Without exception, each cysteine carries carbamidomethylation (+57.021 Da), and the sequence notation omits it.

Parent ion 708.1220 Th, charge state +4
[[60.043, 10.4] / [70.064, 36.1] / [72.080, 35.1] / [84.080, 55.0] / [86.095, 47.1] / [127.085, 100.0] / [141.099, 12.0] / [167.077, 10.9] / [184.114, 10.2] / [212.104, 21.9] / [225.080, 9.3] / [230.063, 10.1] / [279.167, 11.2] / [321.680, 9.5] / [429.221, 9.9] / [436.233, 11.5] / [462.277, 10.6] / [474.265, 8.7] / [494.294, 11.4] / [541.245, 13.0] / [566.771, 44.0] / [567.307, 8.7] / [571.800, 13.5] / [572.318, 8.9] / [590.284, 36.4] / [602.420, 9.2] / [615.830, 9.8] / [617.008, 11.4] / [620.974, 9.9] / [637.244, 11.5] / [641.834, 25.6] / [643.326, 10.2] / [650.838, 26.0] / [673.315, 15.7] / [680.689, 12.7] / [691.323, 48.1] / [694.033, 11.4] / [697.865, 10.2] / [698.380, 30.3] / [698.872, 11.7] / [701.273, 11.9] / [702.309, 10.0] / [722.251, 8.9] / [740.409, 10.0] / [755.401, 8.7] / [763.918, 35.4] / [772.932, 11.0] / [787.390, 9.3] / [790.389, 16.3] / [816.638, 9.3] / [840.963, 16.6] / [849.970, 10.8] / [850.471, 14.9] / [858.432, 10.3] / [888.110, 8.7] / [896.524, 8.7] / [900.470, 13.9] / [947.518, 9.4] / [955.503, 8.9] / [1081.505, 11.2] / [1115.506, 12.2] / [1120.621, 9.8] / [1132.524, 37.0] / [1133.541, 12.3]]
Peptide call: ALNDHHVLLEGTLLK[Carbamyl]PNMVTPGSDSK (40%); none of these (60%)
Neutral mass: 2828.459 Da
Annotated peaks:
  590.284 y6
  691.323 y7
  790.389 y8
  1132.524 y11
  566.771 y11++
  787.390 b7
  900.470 b8
  571.800 b10++
  650.838 b12++
  763.918 b14++
  680.689 b18+++
  673.315 y7-H2O
  1115.506 y11-NH3
  643.326 y12-H2O++
  641.834 b12-H2O++
  698.380 b13-H2O++
  698.872 b13-NH3++
  755.401 b14-NH3++
  840.963 b15-NH3++
  212.104 int(PN)
  60.043 imm(S)
  70.064 imm(P)
  72.080 imm(V)
  84.080 imm(K-NH3)
  86.095 imm(L/I)

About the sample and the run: Biological source: Morus alba. Sample conditions: material: suspension culture cells; extract: total protein, phenol extraction, tryptic digest. Proteolytic enzyme: trypsin. For these measurements the instrument was 6550 iFunnel Q-TOF LC/MS and fragmentation was done by CID.